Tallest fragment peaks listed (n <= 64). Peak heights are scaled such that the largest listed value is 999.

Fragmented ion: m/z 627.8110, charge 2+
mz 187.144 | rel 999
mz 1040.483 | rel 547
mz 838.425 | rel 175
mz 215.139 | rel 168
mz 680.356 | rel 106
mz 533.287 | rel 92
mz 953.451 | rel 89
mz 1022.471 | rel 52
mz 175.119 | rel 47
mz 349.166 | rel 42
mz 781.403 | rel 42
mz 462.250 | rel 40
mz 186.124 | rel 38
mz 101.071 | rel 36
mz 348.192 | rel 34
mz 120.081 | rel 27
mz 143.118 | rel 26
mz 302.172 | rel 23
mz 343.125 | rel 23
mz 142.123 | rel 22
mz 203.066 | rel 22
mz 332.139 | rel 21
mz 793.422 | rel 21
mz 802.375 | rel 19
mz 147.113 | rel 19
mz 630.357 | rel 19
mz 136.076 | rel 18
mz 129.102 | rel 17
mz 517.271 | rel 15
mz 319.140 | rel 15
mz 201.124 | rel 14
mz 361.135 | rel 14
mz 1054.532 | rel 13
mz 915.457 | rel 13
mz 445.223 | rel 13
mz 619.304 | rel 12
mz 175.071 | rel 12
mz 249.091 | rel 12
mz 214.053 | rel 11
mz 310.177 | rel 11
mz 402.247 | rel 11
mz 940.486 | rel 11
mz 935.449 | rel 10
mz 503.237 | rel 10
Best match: TISDGTFALC[+71.0371]R
Posterior probability: 0.90
Runners-up: none found
Mods: propionamide on C10 | Calculated mass: 1253.6074 Da | Explained intensity: 86% | Bond coverage: 9 of 10 | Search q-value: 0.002 | Source protein: Interpain A (pin0048, A9J7N5) | Order not fixed by the main ion series: T1-I2
Annotated peaks: 187.144 [a2] | 1040.483 [y9] | 838.425 [y7] | 215.139 [b2] | 680.356 [y5] | 533.287 [y4] | 953.451 [y8] | 1022.471 [y9-H2O] | 175.119 [y1] | 349.166 [y2] | 781.403 [y6] | 462.250 [y3] | 120.081 [immonium F] | 302.172 [b3] | 203.066 [int SD] | 332.139 [y2-NH3] | 201.124 [int IS] | 361.135 [int SDGT] | 445.223 [y3-NH3] | 619.304 [prec-NH3^2+] | 175.071 [int SD-CO] | 935.449 [y8-H2O]

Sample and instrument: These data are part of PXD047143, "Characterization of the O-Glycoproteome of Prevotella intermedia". Sample species: Prevotella intermedia ATCC 25611 = DSM 20706. Cells lysed and fractionated; SDS-PAGE into 12 gel segments, in-gel trypsin digestion; Dionex UHPLC with Orbitrap Fusion Lumos, FAIMS, HCD/CID/ETD/EThcD. Experimental condition: strain: ATCC 25611. The sample was digested using trypsin. The mass spectrometer was Orbitrap Fusion Lumos.